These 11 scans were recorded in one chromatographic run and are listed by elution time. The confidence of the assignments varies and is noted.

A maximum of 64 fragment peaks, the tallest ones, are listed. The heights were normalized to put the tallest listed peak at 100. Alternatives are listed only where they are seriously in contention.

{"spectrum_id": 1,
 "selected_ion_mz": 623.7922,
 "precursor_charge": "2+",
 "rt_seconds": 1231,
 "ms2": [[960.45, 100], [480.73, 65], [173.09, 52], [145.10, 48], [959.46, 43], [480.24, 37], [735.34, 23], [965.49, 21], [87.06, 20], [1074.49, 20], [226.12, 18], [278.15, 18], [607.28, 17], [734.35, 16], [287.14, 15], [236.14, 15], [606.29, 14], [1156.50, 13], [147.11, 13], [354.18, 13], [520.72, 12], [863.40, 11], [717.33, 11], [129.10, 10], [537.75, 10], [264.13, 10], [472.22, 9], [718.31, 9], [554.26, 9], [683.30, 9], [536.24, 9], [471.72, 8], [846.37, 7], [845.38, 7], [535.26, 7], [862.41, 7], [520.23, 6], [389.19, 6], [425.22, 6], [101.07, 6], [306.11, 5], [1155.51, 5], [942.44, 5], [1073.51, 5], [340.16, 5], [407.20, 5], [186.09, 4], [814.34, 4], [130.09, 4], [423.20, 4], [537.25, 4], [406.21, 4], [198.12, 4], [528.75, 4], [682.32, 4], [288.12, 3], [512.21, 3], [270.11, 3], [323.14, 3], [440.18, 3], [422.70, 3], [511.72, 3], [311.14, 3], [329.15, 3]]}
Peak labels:
87.06: imm N
101.07: imm Q
129.10: y1-H2O
130.09: y1-NH3
145.10: a2
147.11: y1
173.09: b2
186.09: AN internal
198.12: PQ-CO internal
226.12: PQ internal
270.11: b3-NH3
278.15: y2
287.14: b3
311.14: QAE-H2O internal
329.15: QAE internal
340.16: NPQ internal
354.18: PQQ internal
389.19: y3-H2O
407.20: y3
423.20: y7-H2O++
425.22: PQQA internal
471.72: y8-H2O++
472.22: y8-NH3++
480.73: y8++
528.75: y9-H2O++
536.24: y4
537.75: y9++
554.26: PQQAE internal
607.28: y5
683.30: PQQAEQ(deam) internal
717.33: y6-H2O
718.31: y6-NH3
735.34: y6
845.38: y7-H2O
846.37: y7-NH3
863.40: y7
942.44: y8-H2O
960.45: y8
1074.49: y9
Match: TANPQQAEQ(deam)MK, probability 90% / TANPQQ(deam)AEQMK, probability 5%
The fragments leave the site open.
Error: +3.1 ppm
Bonds covered: 9 of 10
Residues the ladder does not order: T1-A2

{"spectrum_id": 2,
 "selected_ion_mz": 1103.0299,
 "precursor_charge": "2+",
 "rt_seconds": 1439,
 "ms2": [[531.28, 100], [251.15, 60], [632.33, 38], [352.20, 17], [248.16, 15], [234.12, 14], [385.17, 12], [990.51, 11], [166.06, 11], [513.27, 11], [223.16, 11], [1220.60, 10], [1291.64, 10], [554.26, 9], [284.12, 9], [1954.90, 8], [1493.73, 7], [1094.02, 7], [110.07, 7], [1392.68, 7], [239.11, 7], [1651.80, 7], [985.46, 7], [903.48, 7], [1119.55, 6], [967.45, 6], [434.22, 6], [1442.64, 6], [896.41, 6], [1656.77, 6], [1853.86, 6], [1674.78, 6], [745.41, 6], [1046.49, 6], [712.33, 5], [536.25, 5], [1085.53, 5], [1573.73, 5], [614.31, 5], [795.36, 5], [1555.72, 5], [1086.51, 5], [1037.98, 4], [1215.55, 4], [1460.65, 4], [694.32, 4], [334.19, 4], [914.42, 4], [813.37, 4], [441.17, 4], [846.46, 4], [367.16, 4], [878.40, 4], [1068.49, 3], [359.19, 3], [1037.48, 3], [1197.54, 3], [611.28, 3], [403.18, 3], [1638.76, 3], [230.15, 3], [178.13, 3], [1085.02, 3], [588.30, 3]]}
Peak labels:
110.07: imm H
223.16: a2
230.15: y2-H2O
239.11: HT internal
248.16: y2
251.15: b2
284.12: PGE internal
334.19: b3-H2O
352.20: b3
359.19: y3-H2O
385.17: TPGE internal
403.18: TATE internal
434.22: y4
441.17: HTSN(deam) internal
513.27: y5-H2O
531.28: y5
536.25: b5-H2O
554.26: b5
611.28: b6
614.31: y6-H2O
632.33: y6
694.32: b7-H2O
712.33: b7
745.41: y7
795.36: b8-H2O
813.37: b8
846.46: y8
896.41: b9-H2O
903.48: y9
914.42: b9
967.45: b10-H2O
985.46: b10
990.51: y10
1037.48: y21-H2O++
1037.98: y21-H2O++ 13C
1046.49: y21++
1068.49: b11-H2O
1086.51: b11
1094.02: parent-H2O++
1119.55: y11
1197.54: b12-H2O
1215.55: b12
1220.60: y12
1291.64: y13
1392.68: y14
1442.64: b15-H2O
1460.65: b15
1493.73: y15
1555.72: b16-H2O
1573.73: b16
1651.80: y17
1656.77: b17-H2O
1674.78: b17
1853.86: y19
1954.90: y20
Match: LHTSN(deam)GTTTATESGTITPGETK, probability 98%
Error: +0.4 ppm
Bonds covered: 18 of 21
Residues the ladder does not order: S4-N5, G19-E20, T21-K22

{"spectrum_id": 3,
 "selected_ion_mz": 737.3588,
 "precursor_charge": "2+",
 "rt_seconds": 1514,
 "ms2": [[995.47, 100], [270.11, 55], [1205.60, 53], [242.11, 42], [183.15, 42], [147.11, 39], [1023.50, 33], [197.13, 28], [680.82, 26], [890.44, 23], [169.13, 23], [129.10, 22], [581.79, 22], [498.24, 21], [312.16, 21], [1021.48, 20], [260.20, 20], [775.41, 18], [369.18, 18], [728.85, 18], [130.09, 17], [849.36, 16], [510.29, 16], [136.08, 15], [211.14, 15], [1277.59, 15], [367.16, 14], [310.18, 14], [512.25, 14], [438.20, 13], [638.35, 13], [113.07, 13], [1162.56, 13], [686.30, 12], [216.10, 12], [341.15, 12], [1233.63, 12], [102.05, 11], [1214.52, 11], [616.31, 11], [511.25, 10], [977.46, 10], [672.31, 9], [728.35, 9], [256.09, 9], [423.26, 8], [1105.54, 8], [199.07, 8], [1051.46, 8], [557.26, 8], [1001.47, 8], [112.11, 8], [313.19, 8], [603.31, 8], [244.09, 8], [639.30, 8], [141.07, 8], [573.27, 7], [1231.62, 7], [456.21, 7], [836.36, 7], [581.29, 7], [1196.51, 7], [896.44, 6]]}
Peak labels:
129.10: y1-H2O
130.09: y1-NH3
136.08: imm Y
147.11: y1
260.20: y2
423.26: y3
510.29: y4
581.29: y10++
638.35: y5
728.35: parent-H2O++
728.85: parent-NH3++
775.41: y6
836.36: b8
1051.46: b10
1196.51: b11-H2O
1214.52: b11
Match: (fo)-LGNGSQNHQSYLK, probability 45% / LGNGS(fo)QNHQSYLK, probability 20%
The fragments leave the site open.

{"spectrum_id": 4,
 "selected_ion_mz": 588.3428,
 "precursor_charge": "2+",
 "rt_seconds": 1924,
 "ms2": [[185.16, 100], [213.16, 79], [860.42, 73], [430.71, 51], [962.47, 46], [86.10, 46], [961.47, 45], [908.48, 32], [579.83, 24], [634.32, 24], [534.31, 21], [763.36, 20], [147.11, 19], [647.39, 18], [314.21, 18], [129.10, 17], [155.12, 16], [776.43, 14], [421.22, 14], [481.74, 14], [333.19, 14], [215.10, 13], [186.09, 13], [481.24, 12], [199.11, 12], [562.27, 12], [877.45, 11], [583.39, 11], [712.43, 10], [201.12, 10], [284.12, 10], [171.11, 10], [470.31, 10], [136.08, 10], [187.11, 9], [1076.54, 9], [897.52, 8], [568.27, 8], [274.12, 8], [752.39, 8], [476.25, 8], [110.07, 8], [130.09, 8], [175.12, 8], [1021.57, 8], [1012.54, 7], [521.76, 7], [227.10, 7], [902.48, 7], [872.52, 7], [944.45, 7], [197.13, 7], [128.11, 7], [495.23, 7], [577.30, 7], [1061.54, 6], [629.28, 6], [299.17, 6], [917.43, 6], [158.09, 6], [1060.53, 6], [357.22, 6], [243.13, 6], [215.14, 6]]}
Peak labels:
86.10: imm L/I
129.10: y1-H2O
130.09: y1-NH3
136.08: imm Y
147.11: y1
155.12: b1
481.24: y5
568.27: y6
579.83: parent-NH3++
752.39: y8
908.48: y10
1012.54: b11-NH3
1021.57: y11
Match: (+26)-KIGVALSGGGYK, probability 60%

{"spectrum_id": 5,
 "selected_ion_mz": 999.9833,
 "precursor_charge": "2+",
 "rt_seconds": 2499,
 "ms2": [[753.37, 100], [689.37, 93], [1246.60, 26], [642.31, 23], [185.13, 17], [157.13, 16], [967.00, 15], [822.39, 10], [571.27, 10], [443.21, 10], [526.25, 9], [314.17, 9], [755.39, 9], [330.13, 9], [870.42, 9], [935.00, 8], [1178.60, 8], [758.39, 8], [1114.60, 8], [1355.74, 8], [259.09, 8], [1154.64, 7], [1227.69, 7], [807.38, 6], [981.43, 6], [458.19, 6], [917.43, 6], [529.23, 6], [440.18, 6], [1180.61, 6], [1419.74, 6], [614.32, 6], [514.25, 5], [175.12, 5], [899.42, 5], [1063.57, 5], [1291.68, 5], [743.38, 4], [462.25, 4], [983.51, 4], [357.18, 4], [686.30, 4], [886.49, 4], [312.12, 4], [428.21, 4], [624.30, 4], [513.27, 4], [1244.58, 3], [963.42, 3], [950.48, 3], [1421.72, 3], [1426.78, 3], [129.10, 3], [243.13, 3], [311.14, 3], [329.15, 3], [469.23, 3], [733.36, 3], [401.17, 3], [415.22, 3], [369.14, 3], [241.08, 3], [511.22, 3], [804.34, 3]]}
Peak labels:
157.13: a2
175.12: y1
185.13: b2
312.12: EEA-H2O internal
314.17: b3
329.15: EAGA internal
330.13: EEA internal
357.18: GAID internal
415.22: a4
443.21: b4
514.25: b5
571.27: b6
614.32: a7
624.30: b7-H2O
642.31: b7
755.39: b8
870.42: b9
983.51: b10
1244.58: y10
Match: AIEEAGAIDLKC(triox)NIGFMR, probability 80%

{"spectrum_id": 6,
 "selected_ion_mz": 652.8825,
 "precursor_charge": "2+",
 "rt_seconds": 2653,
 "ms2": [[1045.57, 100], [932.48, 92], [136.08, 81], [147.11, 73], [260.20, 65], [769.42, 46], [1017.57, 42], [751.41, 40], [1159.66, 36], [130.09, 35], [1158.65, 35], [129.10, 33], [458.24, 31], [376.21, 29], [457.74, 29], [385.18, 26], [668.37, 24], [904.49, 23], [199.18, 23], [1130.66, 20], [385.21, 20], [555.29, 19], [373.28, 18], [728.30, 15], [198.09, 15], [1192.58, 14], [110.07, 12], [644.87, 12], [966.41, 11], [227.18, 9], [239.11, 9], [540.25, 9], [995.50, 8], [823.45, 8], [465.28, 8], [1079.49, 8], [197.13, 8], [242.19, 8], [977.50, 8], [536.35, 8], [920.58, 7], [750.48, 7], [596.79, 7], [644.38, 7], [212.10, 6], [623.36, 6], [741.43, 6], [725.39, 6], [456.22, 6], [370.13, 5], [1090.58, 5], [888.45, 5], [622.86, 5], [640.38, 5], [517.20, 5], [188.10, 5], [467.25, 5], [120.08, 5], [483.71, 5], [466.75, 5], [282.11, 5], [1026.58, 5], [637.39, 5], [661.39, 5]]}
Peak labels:
129.10: y1-H2O
130.09: y1-NH3
136.08: imm Y
147.11: y1
199.18: LI-CO internal
227.18: LI internal
242.19: y2-H2O
260.20: y2
373.28: y3
376.21: b7-H2O++
385.18: b3
385.21: b7++
456.22: b4
457.74: b8-H2O++
458.24: b8-H2O++ 13C
466.75: b8++
467.25: b8++ 13C
536.35: y4
555.29: b5
637.39: y5
640.38: a6
644.38: parent-NH3++
668.37: b6
741.43: a7
750.48: y6
751.41: b7-H2O
769.42: b7
904.49: a8
920.58: y8
932.48: b8
1017.57: a9
1045.57: b9
1130.66: a10
1158.65: b10
1159.66: b10 13C
Match: (ac)-RADAVITYLIK, probability 60%

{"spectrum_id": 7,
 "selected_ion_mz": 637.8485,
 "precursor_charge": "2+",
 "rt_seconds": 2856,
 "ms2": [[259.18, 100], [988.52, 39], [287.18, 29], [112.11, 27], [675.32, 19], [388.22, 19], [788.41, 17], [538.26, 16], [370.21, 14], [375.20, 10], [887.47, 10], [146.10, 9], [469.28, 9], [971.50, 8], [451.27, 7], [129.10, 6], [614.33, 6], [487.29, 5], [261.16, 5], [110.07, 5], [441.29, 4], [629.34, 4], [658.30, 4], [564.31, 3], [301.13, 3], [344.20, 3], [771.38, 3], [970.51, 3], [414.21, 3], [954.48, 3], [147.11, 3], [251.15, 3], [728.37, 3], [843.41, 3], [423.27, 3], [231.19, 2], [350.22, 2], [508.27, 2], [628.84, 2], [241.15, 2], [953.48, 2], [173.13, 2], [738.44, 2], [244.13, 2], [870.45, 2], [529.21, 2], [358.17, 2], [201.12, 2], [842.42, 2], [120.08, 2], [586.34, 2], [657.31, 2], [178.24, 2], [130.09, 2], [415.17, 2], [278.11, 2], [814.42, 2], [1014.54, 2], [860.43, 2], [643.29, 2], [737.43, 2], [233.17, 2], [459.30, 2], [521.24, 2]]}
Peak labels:
110.07: imm H
120.08: imm F
129.10: y1-H2O
130.09: y1-NH3
146.10: a1
147.11: y1
173.13: TV-CO internal
201.12: TV internal
244.13: y2-NH3
251.15: LH internal
259.18: a2
261.16: y2
278.11: YN internal
287.18: b2
301.13: HY internal
350.22: VLH internal
358.17: y3-NH3
370.21: b3-H2O
375.20: y3
388.22: b3
414.21: LHY internal
415.17: HYN internal
451.27: TVLH internal
459.30: a4
469.28: b4-H2O
487.29: b4
521.24: y4-NH3
529.21: HYNN internal
538.26: y4
628.84: parent-H2O++
658.30: y5-NH3
675.32: y5
737.43: b6
771.38: y6-NH3
788.41: y6
870.45: y7-NH3
887.47: y7
970.51: y8-H2O
971.50: y8-NH3
988.52: y8
1014.54: b8
Match: (+26)-FLTVLHYNNK, probability 30% / (+26)-FLTVIHYNNK, probability 30%
The I/L forms fit the peaks equally well.

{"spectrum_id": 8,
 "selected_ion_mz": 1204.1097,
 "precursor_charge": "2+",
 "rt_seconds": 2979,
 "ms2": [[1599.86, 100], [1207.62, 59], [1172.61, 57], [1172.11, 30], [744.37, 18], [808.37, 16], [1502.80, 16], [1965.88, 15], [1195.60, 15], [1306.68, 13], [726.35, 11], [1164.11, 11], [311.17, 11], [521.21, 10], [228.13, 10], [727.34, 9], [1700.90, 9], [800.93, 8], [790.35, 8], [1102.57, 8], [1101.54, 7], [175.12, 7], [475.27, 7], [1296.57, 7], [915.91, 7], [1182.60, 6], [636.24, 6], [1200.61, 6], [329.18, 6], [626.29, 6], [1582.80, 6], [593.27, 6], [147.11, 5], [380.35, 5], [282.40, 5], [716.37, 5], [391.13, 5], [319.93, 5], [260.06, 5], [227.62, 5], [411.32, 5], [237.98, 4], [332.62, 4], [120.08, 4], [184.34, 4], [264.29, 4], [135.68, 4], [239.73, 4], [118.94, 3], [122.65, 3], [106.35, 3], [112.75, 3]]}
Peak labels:
120.08: imm F
175.12: y1
228.13: b2
593.27: b5
790.35: b7-H2O
808.37: b7
1101.54: b10
1172.61: a11
1182.60: b11-H2O
1195.60: parent-NH3++
1200.61: b11
1207.62: y10
1306.68: y11
1502.80: y13
1599.86: y14
1700.90: y15
Match: (ac)-KGSMFNTPPVVPIYTAMENLR, probability 25% / K(ac)GSMFNTPPVVPIYTAMENLR, probability 10%
The fragments leave the site open.

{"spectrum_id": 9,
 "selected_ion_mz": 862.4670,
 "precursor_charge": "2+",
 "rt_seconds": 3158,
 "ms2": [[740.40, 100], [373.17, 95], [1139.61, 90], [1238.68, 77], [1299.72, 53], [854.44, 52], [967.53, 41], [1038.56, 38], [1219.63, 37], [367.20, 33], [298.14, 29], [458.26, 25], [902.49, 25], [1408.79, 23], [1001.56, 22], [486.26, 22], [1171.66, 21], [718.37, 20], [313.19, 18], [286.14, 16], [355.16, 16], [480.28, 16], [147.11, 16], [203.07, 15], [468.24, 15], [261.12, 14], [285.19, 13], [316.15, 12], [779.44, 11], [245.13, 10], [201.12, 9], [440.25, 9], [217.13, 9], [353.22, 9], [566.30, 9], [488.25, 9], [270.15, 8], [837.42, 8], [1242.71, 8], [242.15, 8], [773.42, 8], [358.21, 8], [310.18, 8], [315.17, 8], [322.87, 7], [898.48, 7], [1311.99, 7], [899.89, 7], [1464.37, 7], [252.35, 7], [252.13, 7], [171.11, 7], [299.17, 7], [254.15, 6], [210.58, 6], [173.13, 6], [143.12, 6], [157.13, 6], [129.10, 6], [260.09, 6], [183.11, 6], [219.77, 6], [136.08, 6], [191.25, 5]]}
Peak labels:
129.10: y1-H2O
136.08: imm Y
143.12: IG-CO internal
147.11: y1
171.11: IG internal
173.13: SI-CO internal
183.11: SI-H2O internal
201.12: SI internal
203.07: b2
261.12: PY internal
298.14: b3-H2O
299.17: ALN internal
310.18: y2
316.15: b3
355.16: b4-H2O
367.20: y3
373.17: b4
458.26: a5
468.24: b5-H2O
480.28: y4
486.26: b5
488.25: LNPY internal
740.40: y6
837.42: y7-NH3
854.44: y7
967.53: y8
1038.56: y9
1139.61: y10
1238.68: y11
1408.79: y13
Match: N(deam)SIGIVTALNPYIGYK, probability 98%
Error: +0.1 ppm
Bonds covered: 13 of 15
Residues the ladder does not order: N1-S2, P11-Y12

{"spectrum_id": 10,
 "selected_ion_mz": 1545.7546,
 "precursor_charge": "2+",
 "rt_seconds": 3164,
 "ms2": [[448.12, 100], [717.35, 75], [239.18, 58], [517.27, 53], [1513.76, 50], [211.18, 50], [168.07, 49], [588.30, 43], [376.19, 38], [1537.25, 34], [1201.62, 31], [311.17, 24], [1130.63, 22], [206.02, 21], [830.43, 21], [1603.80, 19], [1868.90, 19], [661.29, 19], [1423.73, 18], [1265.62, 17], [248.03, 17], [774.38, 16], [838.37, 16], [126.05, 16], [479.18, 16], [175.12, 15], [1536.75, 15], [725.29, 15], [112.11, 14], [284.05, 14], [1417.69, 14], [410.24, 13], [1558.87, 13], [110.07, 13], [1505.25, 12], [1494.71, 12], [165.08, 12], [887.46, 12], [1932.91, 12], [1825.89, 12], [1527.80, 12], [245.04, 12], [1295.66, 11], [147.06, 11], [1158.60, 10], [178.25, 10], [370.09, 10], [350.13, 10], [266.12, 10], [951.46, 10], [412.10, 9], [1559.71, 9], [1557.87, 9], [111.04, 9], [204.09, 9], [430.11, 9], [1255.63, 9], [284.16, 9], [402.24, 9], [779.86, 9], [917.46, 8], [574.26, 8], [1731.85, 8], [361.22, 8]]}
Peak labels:
110.07: imm H
175.12: y1
211.18: a2
239.18: b2
266.12: HQ internal
350.13: YDA internal
376.19: y3
402.24: b3
479.18: YDAE internal
517.27: b4
574.26: y5-CH4SO
588.30: b5
661.29: y6-CH4SO
717.35: b6
725.29: y6
774.38: y7-CH4SO
830.43: b7
838.37: y7
887.46: y8-CH4SO
917.46: b8
951.46: y8
1158.60: b10
1201.62: y11-CH4SO
1265.62: y11
1295.66: b11
1417.69: y13-CH4SO
1423.73: b12
1513.76: parent-CH4SO++
1536.75: parent-H2O++
1537.25: parent-NH3++
1603.80: y15-CH4SO
1731.85: y16-CH4SO
1825.89: b16
1868.90: y17-CH4SO
1932.91: y17
Match: (+26)-VLYDAEISQIHQSVTDTNVILSM(ox)DNSR, probability 90%
Error: -0.9 ppm
Bonds covered: 16 of 26
Protein match: Keratin, type II cytoskeletal 2 epidermal (KRT2, P35908)
Residues the ladder does not order: V1-L2, Q9-I10, S13-D16, T17-V19, S22-D24, N25-S26

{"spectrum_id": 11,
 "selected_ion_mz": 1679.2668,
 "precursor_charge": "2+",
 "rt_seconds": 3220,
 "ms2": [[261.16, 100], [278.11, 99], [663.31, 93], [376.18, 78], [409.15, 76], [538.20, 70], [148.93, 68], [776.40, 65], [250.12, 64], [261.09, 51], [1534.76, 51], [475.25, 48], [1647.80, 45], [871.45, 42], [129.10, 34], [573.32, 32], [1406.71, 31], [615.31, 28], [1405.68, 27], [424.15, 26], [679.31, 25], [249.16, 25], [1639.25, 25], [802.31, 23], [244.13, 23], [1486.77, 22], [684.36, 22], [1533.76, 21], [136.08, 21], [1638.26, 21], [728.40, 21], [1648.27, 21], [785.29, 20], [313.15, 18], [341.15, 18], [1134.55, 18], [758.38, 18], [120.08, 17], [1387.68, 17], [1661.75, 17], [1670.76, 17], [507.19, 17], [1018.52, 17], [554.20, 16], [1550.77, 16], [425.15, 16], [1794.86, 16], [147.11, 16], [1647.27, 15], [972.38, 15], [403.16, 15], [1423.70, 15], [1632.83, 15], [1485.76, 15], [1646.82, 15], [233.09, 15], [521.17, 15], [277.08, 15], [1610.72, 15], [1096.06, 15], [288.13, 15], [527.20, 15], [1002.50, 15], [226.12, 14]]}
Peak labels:
129.10: y1-H2O
136.08: imm Y
147.11: y1
244.13: y2-NH3
250.12: a2
261.09: b2-NH3
261.16: y2
278.11: b2
288.13: TW internal
376.18: y3
403.16: TWD internal
409.15: b3
424.15: YME internal
475.25: y4
521.17: b4-NH3
538.20: b4
663.31: y6
776.40: y7
785.29: b6-NH3
802.31: b6
1018.52: y9
1387.68: y13-H2O
1533.76: y15
1534.76: y15 13C
Match: NYMEYTWDGSTLTM(ox)LGAGSKDEILGMVDNK via the M+2 peak, probability 80% / NYMEYTW(ox)DGSTLTMLGAGSKDEILGMVDNK via the M+2 peak, probability 5%
The fragments leave the site open.

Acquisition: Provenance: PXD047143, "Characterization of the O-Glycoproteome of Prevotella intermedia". The sample analysed here came from Prevotella intermedia ATCC 25611 = DSM 20706. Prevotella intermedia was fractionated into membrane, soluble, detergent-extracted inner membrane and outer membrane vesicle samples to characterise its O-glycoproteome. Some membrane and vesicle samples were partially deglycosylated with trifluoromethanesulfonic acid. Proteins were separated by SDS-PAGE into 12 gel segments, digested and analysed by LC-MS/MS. Recorded for this sample: strain: ATCC 25611. The protease used was trypsin. The peptides were measured on Orbitrap Fusion Lumos.